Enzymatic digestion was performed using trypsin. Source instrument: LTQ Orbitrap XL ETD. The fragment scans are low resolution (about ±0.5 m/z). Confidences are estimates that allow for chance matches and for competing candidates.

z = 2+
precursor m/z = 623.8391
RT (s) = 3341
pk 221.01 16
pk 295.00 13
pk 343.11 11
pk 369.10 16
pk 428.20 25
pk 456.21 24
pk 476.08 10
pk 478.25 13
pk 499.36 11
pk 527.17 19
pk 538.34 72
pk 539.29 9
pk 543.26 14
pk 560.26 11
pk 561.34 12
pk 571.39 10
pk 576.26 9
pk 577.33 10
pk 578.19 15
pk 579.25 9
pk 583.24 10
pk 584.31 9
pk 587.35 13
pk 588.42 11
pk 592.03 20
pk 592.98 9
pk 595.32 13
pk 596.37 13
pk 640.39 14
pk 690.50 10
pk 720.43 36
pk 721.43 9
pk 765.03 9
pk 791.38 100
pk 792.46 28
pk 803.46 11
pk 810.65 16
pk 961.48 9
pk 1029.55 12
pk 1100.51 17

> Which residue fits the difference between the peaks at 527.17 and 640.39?
Between the peaks lies a gap of 113.22, matching leucine or isoleucine (L/I), for which the residue mass is 113.08.

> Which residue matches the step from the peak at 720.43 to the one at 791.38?
The difference is 70.95, which corresponds to alanine (A), residue mass 71.04.

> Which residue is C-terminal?
K = lysine.

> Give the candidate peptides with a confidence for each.
1. GIDGIALEM[Oxidation]LAK (99%)

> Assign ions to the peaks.
791.38: y7+
720.43: y6+
792.46: y7+ M+1
428.20: a5+
456.21: b5+
527.17: b6+
1100.51: b11+
640.39: b7+
595.32: y11++
478.25: y4+
1029.55: b10+
343.11: b4+
961.48: y9+
721.43: y6+ M+1

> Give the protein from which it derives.
Chaperonin alpha subunit (TCDM_04101, V5B209), residues 277 to 288.